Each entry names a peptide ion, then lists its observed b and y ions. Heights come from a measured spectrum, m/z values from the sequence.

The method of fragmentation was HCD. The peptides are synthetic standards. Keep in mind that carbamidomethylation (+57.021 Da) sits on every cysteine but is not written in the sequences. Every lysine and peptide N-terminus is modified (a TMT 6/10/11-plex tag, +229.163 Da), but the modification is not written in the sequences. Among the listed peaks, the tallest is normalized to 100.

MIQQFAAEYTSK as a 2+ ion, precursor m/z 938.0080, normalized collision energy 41
```text
361.211, int 100 <b(1)>
376.276, int 40 <y(1)>
463.308, int 25 <y(2)>
474.295, int 49 <b(2)>
564.355, int 17 <y(3)>
602.353, int 40 <b(3)>
701.364, int 2 <y(10)++>
727.419, int 17 <y(4)>
730.412, int 37 <b(4)>
856.461, int 10 <y(5)>
877.480, int 20 <b(5)>
927.498, int 9 <y(6)>
948.517, int 18 <b(6)>
998.536, int 7 <y(7)>
1019.555, int 10 <b(7)>
1145.604, int 6 <y(8)>
1148.597, int 8 <b(8)>
1401.721, int 3 <y(10)>
```

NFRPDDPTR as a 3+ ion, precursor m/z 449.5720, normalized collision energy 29
```text
175.119, int 9 <y(1)>
324.195, int 9 <b(3)++>
344.213, int 4 <b(1)>
350.667, int 3 <y(6)++>
373.219, int 51 <y(3)>
430.235, int 25 <b(5)++>
487.748, int 100 <b(6)++>
488.246, int 44 <y(4)>
491.282, int 4 <b(2)>
536.275, int 2 <b(7)++>
586.799, int 7 <b(8)++>
603.273, int 1 <y(5)>
700.326, int 8 <y(6)>
```

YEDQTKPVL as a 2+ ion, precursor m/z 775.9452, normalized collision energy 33
```text
231.170, int 2 <y(2)>
328.223, int 10 <y(3)>
393.234, int 13 <b(1)>
522.276, int 13 <b(2)>
612.337, int 100 <b(6)++>
637.303, int 50 <b(3)>
660.864, int 11 <b(7)++>
685.481, int 10 <y(4)>
710.398, int 58 <b(8)++>
765.362, int 8 <b(4)>
786.529, int 7 <y(5)>
866.409, int 7 <b(5)>
914.587, int 20 <y(6)>
1029.614, int 6 <y(7)>
1158.657, int 7 <y(8)>
1223.667, int 4 <b(6)>
```

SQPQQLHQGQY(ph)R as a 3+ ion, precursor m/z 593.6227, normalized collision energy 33
```text
175.119, int 21 <y(1)>
317.202, int 6 <b(1)>
418.149, int 6 <y(2)>
434.677, int 70 <y(6)++>
445.261, int 82 <b(2)>
491.219, int 21 <y(7)++>
524.790, int 44 <b(7)++>
588.820, int 52 <b(8)++>
603.229, int 100 <y(4)>
667.804, int 22 <y(10)++>
670.372, int 33 <b(4)>
681.360, int 8 <b(10)++>
731.287, int 15 <y(5)>
798.431, int 62 <b(5)>
802.875, int 6 <b(11)++>
868.346, int 70 <y(6)>
911.515, int 59 <b(6)>
981.430, int 25 <y(7)>
```

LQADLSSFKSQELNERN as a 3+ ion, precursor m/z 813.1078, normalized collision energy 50
```text
133.061, int 10 <y(1)>
289.162, int 21 <y(2)>
343.254, int 100 <b(1)>
418.204, int 11 <y(3)>
471.313, int 65 <b(2)>
532.247, int 5 <y(4)>
542.350, int 20 <b(3)>
645.331, int 9 <y(5)>
657.377, int 98 <b(4)>
724.929, int 3 <b(9)++>
770.461, int 11 <b(5)>
774.374, int 3 <y(6)>
857.493, int 9 <b(6)>
944.525, int 5 <b(7)>
989.465, int 3 <y(8)>
1091.593, int 3 <b(8)>
```

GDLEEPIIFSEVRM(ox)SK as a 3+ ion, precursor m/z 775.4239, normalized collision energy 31
```text
287.192, int 1 <b(1)>
376.276, int 8 <y(1)>
402.219, int 12 <b(2)>
433.260, int 10 <y(5)++>
463.308, int 5 <y(2)>
515.303, int 3 <b(3)>
610.343, int 2 <y(3)>
614.831, int 1 <y(8)++>
644.345, int 6 <b(4)>
773.388, int 15 <b(5)>
776.442, int 100 <y(11)++>
840.963, int 4 <y(12)++>
857.964, int 4 <b(13)++>
905.485, int 2 <y(13)++>
962.027, int 8 <y(14)++>
983.525, int 9 <b(7)>
1019.540, int 1 <y(15)++>
1081.587, int 2 <y(7)>
1096.609, int 5 <b(8)>
1243.677, int 2 <b(9)>
1330.709, int 1 <b(10)>
1459.752, int 3 <b(11)>
```